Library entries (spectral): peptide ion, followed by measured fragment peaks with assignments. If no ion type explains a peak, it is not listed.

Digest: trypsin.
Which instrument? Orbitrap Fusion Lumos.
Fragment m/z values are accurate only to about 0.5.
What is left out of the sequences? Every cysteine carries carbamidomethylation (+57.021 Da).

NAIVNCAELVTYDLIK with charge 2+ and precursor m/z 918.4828
```
(129.1 6) = y_1-H2O+
(136.1 6) = immonium Y
(147.1 13) = y_1+
(158.1 36) = a_2+
(186.1 74) = b_2+
(243.2 6) = y_2-NH3+
(282.2 15) = b_3-NH3+
(299.2 100) = b_3+
(373.3 14) = y_3+
(380.2 17) = b_4-H2O+
(488.2 12) = y_4+
(651.3 21) = y_5+
(752.4 44) = y_6+
(769.5 5) = y_13++
(834.4 6) = y_7-NH3+
(851.5 16) = y_7+
(872.4 3) = b_8+
(964.4 10) = y_8+
```
Confidence in the match: 99%

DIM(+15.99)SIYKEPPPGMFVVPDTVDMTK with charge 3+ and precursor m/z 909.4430
```
(120.2 100) = immonium F
(147.1 16) = y_1+
(201.2 63) = a_2+
(229.1 33) = b_2+
(248.1 49) = y_2+
(376.1 41) = b_3+
(379.2 24) = y_3+
(405.4 34) = y_7++
(445.2 93) = b_4-H2O+
(446.1 30) = b_4-H2O+ 13C
(453.8 47) = y_8++
(463.2 24) = b_4+
(494.3 59) = y_4+
(558.2 38) = b_5-H2O+
(694.3 67) = y_6+
(809.3 37) = y_7+
(810.2 13) = y_7+ 13C
(817.9 16) = y_15++
(906.4 81) = y_8+
(979.4 14) = b_8-NH3+
(996.5 7) = b_8+
(1005.4 10) = y_9+
(1251.7 8) = y_11+
(1622.7 14) = b_14+
```
Confidence in the match: 99%

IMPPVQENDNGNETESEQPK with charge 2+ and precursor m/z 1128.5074
```
(103.9 2) = immonium M
(129.1 20) = y_1-H2O+
(146.9 11) = y_1+
(217.1 28) = a_2+
(226.2 17) = y_2-H2O+
(244.2 100) = y_2+
(245.1 28) = b_2+
(354.1 13) = y_3-H2O+
(355.2 36) = y_3-NH3+
(372.2 5) = y_3+
(501.2 9) = y_4+
(588.2 15) = y_5+
(666.2 14) = b_6+
(717.2 5) = y_6+
(891.4 3) = b_8-H2O+
(1590.7 2) = y_14+
(1640.7 3) = a_15+
```
Confidence in the match: 99%

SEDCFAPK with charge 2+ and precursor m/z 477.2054
```
(120.1 19) = immonium F
(129.1 10) = y_1-H2O+
(130.1 10) = y_1-NH3+
(147.1 28) = y_1+
(189.1 100) = a_2+
(199.1 11) = b_2-H2O+
(217.0 28) = b_2+
(226.2 13) = y_2-H2O+
(244.2 91) = y_2+
(332.2 30) = b_3+
(462.2 13) = y_4+
(468.3 27) = prec-H2O++
(622.2 24) = y_5+
(737.3 89) = y_6+
```
Confidence in the match: 99%